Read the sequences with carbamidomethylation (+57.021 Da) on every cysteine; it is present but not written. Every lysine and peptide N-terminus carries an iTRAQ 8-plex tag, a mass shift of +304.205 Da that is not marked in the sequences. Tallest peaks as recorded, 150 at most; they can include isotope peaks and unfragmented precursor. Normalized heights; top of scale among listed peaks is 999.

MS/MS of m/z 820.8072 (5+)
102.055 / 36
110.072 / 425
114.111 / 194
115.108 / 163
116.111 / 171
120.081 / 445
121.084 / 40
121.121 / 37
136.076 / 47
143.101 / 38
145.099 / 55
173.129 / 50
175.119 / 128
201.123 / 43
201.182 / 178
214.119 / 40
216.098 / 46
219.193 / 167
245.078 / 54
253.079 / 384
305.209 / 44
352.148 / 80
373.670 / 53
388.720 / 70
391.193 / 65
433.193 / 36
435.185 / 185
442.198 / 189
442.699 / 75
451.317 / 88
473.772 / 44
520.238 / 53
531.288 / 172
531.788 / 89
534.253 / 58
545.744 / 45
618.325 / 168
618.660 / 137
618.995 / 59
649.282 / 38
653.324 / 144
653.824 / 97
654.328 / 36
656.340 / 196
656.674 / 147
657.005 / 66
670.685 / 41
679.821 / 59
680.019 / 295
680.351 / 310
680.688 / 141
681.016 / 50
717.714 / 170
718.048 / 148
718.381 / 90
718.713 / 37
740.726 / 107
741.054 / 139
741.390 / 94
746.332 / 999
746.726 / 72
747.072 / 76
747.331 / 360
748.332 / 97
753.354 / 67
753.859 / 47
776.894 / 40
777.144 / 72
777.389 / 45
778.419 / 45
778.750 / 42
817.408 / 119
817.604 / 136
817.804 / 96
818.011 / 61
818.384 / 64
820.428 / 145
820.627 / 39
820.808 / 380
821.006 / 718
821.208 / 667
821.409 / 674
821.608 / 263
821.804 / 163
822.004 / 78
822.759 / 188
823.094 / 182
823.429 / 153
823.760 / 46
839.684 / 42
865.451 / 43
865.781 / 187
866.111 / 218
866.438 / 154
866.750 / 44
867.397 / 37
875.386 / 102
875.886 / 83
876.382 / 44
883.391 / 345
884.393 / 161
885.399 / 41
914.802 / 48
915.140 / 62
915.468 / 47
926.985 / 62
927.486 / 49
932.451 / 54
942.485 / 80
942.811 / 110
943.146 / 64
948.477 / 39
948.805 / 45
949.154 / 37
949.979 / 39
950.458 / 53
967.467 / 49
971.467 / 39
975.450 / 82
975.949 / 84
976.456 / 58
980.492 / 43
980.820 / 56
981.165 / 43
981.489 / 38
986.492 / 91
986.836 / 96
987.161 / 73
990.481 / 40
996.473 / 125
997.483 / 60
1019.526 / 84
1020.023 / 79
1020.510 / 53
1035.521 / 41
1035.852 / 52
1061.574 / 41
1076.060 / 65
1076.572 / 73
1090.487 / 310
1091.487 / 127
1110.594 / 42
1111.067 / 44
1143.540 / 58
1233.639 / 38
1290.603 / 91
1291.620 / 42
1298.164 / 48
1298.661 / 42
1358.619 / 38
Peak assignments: imm. E (102.055); imm. H (110.072); reporter ion (114.111); reporter ion (115.108); reporter ion (116.111); reporter ion (121.121); internal LS-28 (173.129); y1 (175.119); internal LS (201.123); internal TN (216.098); internal DE (245.078); y6(2+) (373.670); b3(2+) (388.720); y3 (391.193); y7-18(2+) (433.193); y7(2+) (442.198); y7(2+)+i (442.699); b5(2+) (473.772); y4 (520.238); b6(2+) (531.288); b6(2+)+i (531.788); b10(3+) (618.325); b10(3+)+i (618.660); b10(3+)+2i (618.995); y5 (649.282); b8(2+) (653.324); b8(2+)+i (653.824); b8(2+)+2i (654.328); b11(3+) (656.340); b11(3+)+i (656.674); b11(3+)+2i (657.005); y11(2+) (679.821); b12(3+) (680.019); b12(3+)+i (680.351); b12(3+)+2i (680.688); b13(3+) (717.714); b13(3+)+i (718.048); b13(3+)+2i (718.381); b13(3+)+3i (718.713); y6 (746.332); b14(3+) (746.726); y6+i (747.331); y6+2i (748.332); y12(2+) (753.354); y12(2+)+i (753.859); precursor-17(5+) (817.408); precursor-17(5+)+i (817.604); precursor-17(5+)+2i (817.804); precursor-17(5+)+3i (818.011); precursor(5+) (820.808); precursor(5+)+i (821.006); precursor(5+)+2i (821.208); precursor(5+)+3i (821.409); b16(3+) (822.759); b16(3+)+i (823.094); b16(3+)+2i (823.429); b16(3+)+3i (823.760); b17(3+) (865.781); b17(3+)+i (866.111); b17(3+)+2i (866.438); y14(2+) (875.386); y14(2+)+i (875.886); y14(2+)+2i (876.382); y7 (883.391); y7+i (884.393); y7+2i (885.399); b18(3+) (914.802); b18(3+)+i (915.140); b18(3+)+2i (915.468); b10(2+) (926.985); b10(2+)+i (927.486); y21(3+) (932.451); b19(3+) (948.477); b19(3+)+i (948.805); y16(2+) (975.450); y16(2+)+i (975.949); y16(2+)+2i (976.456); b20(3+) (986.492); y8 (996.473); y8+i (997.483); b12(2+) (1019.526); b12(2+)+i (1020.023); b21(3+) (1035.521); b21(3+)+i (1035.852); b6 (1061.574); b13(2+) (1076.060); b14-18(2+) (1110.594); b14-17(2+) (1111.067); y9 (1143.540); b16(2+) (1233.639); b17(2+) (1298.164); b17(2+)+i (1298.661); y11 (1358.619)
Likeliest peptide: RWEVADEDKDNALSLDEFTNFLHPEESER
Estimated confidence: almost certain, 99%
Mass error: -0.6 ppm
Intensity explained: 71%
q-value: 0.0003
Species: Penaeus vannamei
Observed mass: 4099.000 Da
Stretches of unproven order: R1-E3, V4-A5, E7-D8, K9-D10, S27-E28

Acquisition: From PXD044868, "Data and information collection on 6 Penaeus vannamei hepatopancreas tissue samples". Sampled organism(s): Penaeus vannamei. Enzyme used for proteolysis: trypsin. MS/MS acquired on Q Exactive HF.